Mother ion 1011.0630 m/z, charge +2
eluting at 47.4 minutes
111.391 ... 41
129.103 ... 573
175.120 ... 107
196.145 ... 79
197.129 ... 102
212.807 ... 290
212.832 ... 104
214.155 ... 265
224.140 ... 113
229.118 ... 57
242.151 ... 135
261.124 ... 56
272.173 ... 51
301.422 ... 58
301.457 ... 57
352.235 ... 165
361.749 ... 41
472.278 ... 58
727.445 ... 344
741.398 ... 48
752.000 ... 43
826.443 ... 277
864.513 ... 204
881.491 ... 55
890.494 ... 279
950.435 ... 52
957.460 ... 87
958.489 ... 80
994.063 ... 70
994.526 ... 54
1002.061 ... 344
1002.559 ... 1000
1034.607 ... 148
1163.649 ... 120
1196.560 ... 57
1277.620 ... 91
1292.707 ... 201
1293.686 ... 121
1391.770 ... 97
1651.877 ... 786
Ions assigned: 175.120 [y1 +R]; 727.445 [y6]; 864.513 [y7 +H]; 1034.607 [y9 +GL]; 1163.649 [y10 +E]; 1292.707 [y11 +E]; 1391.770 [y12 +V]; 1651.877 [y14 +PY]; 826.443 [y14^2+]; 890.494 [y15^2+ +K]; 242.151 [b2 +QL]; 881.491 [y15-18^2+]; 224.140 [b2-18]; 352.235 [b3-18]; 214.155 [a2]; 1002.061 [p-18^2+]; 1002.559 [p-17^2+]; 229.118 [internal-VE]; 261.124 [internal-PY]
Rank 1: QLKPYVEEGLHPQTIIR
Probability: 0.99
Calculated monoisotopic mass: 2020.1106 Da
Share of listed intensity explained: 69%
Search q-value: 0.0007
Protein's organism: Danio rerio

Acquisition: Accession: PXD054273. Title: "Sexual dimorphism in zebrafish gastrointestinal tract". The sample originates from Danio rerio. The sample: material: gastrointestinal tract. enzyme=trypsin. Spectra were recorded on Q Exactive HF using HCD fragmentation.